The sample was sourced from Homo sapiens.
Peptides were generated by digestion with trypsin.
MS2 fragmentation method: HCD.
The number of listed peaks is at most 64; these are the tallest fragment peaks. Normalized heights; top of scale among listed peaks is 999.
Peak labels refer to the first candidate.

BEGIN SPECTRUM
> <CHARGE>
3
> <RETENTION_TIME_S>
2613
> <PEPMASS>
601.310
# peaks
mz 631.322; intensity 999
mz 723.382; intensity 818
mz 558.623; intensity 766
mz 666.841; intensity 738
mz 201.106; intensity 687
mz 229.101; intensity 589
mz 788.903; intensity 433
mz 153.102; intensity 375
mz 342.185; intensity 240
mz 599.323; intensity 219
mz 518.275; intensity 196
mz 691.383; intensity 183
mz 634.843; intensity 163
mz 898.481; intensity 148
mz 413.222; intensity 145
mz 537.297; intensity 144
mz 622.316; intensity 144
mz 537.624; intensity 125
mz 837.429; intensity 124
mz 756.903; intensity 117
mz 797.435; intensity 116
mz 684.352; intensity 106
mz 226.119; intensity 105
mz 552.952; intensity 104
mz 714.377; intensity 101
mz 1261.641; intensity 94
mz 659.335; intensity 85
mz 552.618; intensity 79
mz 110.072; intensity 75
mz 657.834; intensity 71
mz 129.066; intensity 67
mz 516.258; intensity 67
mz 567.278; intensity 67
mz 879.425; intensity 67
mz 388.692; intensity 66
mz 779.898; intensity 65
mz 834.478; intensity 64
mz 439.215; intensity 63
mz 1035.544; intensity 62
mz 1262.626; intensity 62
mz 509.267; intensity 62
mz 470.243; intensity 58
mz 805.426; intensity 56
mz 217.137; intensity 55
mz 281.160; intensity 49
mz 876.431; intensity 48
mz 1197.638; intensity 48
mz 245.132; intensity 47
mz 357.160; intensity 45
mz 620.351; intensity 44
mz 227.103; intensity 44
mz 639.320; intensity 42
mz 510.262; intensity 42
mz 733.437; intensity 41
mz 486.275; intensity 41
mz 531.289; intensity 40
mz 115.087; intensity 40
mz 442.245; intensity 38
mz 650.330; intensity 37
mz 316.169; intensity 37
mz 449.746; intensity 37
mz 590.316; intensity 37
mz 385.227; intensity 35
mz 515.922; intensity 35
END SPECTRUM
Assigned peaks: y(5) 684.352; y(6) +L 797.435; y(7) +T 898.481; y(7)++ 449.746; y(8) +H 1035.544; y(8)++ 518.275; y(10) +PE 1261.641; y(10)++ 631.322; y(11)++ +A 666.841; y(12)++ +L 723.382; y(13)++ +M 788.903; y(14)++ +P 837.429; y(14)+++ 558.623; b(2) +GA 129.066; b(3) +P 226.119; b(4) +M 357.160; b(5) +L 470.243; y(5)-CH4SO 620.351; y(6)-CH4SO 733.437; y(8)-CH4SO++ 486.275; y(8)-H2O++ 509.267; y(10)-CH4SO 1197.638; y(10)-CH4SO++ 599.323; y(10)-H2O++ 622.316; y(11)-CH4SO++ 634.843; y(11)-H2O++ 657.834; y(12)-CH4SO++ 691.383; y(12)-H2O++ 714.377; y(13)-CH4SO++ 756.903; y(13)-H2O++ 779.898; y(14)-CH4SO++ 805.426; a(5) 442.245; int. PM-CO 201.106; int. ML-CO 217.137; int. PE 227.103; int. PM 229.101; int. ML 245.132; int. MLA 316.169; int. PML 342.185; int. APML 413.222; int. PMLAPE 639.320; imm. H 110.072
Peptide call: GAPMLAPEHTLM[+15.9949]SFRK
Estimated probability: 99%
Competing matches: -
Share of listed intensity explained: 83%
Protein: Glycerophosphodiester phosphodiesterase domain-containing protein 5 (GDPD5, Q8WTR4)
Protein positions: 235-250
Taxon: Homo sapiens
Order not shown by the fragments: G1-A2, P7-E8, M12-K16